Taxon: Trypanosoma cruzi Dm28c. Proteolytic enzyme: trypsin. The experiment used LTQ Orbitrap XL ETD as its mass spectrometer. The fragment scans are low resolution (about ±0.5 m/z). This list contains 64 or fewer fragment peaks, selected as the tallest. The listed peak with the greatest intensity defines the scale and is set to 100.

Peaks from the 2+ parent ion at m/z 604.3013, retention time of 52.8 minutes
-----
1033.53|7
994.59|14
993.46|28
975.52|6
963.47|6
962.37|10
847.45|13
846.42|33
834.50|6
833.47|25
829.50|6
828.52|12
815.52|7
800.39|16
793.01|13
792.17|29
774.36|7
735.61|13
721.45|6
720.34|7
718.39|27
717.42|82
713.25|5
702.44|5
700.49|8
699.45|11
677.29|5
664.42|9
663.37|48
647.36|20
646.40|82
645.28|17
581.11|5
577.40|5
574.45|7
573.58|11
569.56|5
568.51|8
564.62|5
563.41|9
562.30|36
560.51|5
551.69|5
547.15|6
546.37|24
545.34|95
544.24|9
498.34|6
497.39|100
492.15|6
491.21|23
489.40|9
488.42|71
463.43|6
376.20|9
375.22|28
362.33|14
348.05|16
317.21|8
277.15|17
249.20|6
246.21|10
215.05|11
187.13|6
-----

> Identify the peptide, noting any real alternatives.
1) DVFEATGLEAR, probability 99%

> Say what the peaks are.
187.13 is a2, 215.05 is b2, 246.21 is y2, 362.33 is b3, 375.22 is y3, 376.20 is y3 13C, 488.42 is y4, 489.40 is y4 13C, 491.21 is b4, 492.15 is b4 13C, 497.39 is y9++, 544.24 is b5-H2O, 545.34 is y5, 546.37 is y5 13C, 562.30 is b5, 563.41 is b5 13C, 645.28 is b6-H2O, 646.40 is y6, 647.36 is y6 13C, 663.37 is b6, 664.42 is b6 13C, 699.45 is y7-H2O, 702.44 is b7-H2O, 717.42 is y7, 718.39 is y7 13C, 720.34 is b7, 815.52 is b8-H2O, 828.52 is y8-H2O, 833.47 is b8, 834.50 is b8 13C, 846.42 is y8, 847.45 is y8 13C, 962.37 is b9, 963.47 is b9 13C, 975.52 is y9-H2O, 993.46 is y9, 994.59 is y9 13C, 1033.53 is b10

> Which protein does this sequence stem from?
Flagellar attachment zone protein 1 conserved domain-containing protein (C3747_126g143, A0A2V2WAN1), residues 154 to 164 (shared; other genes: 2).

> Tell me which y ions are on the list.
y2, y3, y4, y5, y6, y7, y8 and y9.

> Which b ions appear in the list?
b2, b3, b4, b5, b6, b7, b8, b9 and b10.